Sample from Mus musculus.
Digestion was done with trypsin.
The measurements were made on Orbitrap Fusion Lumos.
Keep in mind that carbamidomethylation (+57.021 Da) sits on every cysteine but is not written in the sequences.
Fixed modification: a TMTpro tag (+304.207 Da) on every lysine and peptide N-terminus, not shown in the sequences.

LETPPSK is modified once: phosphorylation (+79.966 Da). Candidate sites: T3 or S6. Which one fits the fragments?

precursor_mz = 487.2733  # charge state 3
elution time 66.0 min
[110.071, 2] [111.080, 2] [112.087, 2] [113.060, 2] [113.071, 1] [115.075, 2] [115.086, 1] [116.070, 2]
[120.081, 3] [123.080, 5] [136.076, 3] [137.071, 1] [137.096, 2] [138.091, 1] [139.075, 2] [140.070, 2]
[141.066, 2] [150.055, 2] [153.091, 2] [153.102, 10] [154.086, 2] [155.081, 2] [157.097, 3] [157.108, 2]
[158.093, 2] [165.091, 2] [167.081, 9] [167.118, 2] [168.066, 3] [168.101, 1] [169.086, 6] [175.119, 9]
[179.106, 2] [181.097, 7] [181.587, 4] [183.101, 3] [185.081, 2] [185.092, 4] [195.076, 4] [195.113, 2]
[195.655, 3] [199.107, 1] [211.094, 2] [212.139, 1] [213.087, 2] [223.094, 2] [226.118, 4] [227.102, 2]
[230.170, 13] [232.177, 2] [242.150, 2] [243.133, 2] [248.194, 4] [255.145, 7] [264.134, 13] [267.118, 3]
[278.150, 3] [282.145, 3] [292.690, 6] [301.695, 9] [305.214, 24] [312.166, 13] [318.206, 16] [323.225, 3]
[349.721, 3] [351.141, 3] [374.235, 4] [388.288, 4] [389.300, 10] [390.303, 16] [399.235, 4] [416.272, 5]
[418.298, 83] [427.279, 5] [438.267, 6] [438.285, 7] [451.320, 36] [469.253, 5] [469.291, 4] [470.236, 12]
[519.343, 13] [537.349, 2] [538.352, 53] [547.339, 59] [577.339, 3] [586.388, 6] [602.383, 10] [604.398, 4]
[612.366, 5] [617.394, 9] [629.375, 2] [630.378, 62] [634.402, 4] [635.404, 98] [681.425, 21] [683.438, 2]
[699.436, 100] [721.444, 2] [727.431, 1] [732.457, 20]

The site is T3: LET[+79.9663]PPSK. ion(s): y2 at 538.352, y3 at 635.404 and y4 at 732.457 | fits: T3 | does not fit: S6.

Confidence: almost certain, 99%
Annotation: 635.40 (y3), 418.30 (b1), 630.38 (b3-H3PO4), 547.34 (b2), 538.35 (y2), 451.32 (y1), 305.21 (tag ion), 732.46 (y4), 390.30 (a1), 318.21 (y3++), 264.13 (int(PPS-H2O)), 519.34 (a2), 167.08 (int(PS-H2O)), 617.39 (y3-H2O), 185.09 (int(PS)), 282.15 (int(PPS)), 157.10 (int(PS-CO)), 167.12 (int(PP-CO)), 195.11 (int(PP)), 727.43 (b4-H3PO4)